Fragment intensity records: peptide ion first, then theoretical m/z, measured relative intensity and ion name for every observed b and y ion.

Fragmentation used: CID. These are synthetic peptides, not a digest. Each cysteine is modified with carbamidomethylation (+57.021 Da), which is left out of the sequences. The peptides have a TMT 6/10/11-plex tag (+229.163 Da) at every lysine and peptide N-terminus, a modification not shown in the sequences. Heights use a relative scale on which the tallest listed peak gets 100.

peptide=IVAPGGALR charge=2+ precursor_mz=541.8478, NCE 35
175.119 12.0 = y1
343.254 46.0 = b1
416.262 1.0 = y4
442.323 34.0 = b2
473.283 3.0 = y5
513.360 48.0 = b3
570.336 37.0 = y6
641.373 37.0 = y7
667.434 4.0 = b5
724.456 15.0 = b6
740.441 100.0 = y8
795.493 47.0 = b7
908.577 27.0 = b8

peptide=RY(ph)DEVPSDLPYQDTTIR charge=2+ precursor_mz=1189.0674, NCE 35
386.271 1.0 = b1
490.298 14.0 = y4
605.325 1.0 = y5
629.301 1.0 = b2
733.384 1.0 = y6
744.328 20.0 = b3
873.371 11.0 = b4
896.447 2.0 = y7
944.422 5.0 = b13++
972.439 24.0 = b5
993.500 19.0 = y8
994.946 5.0 = b14++
996.435 1.0 = y16++
1069.492 1.0 = b6
1102.011 2.0 = b16++
1106.584 100.0 = y9
1156.524 10.0 = b7
1221.611 2.0 = y10
1271.551 77.0 = b8
1384.635 10.0 = b9
1405.696 27.0 = y12
1504.764 7.0 = y13
1633.807 12.0 = y14
1644.751 1.0 = b11
1772.809 2.0 = b12
1887.836 11.0 = b13
1991.863 1.0 = y16

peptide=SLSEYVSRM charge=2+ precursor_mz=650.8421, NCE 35
246.634 2.0 = y4++
306.159 2.0 = y2
317.202 19.0 = b1
393.191 5.0 = y3
430.286 18.0 = b2
492.260 5.0 = y4
517.318 27.0 = b3
576.317 100.0 = b8++
646.361 2.0 = b4
655.323 35.0 = y5
784.366 8.0 = y6
809.424 65.0 = b5
871.398 26.0 = y7
908.493 53.0 = b6
984.482 19.0 = y8
995.525 18.0 = b7

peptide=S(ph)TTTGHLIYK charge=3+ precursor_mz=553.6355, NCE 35
451.787 5.0 = y5++
498.216 2.0 = b2
530.821 1.0 = y7++
539.339 79.0 = y2
581.345 5.0 = y8++
599.264 1.0 = b3
631.869 2.0 = y9++
642.315 5.0 = b9++
652.423 100.0 = y3
757.333 6.0 = b5
765.507 34.0 = y4
894.392 7.0 = b6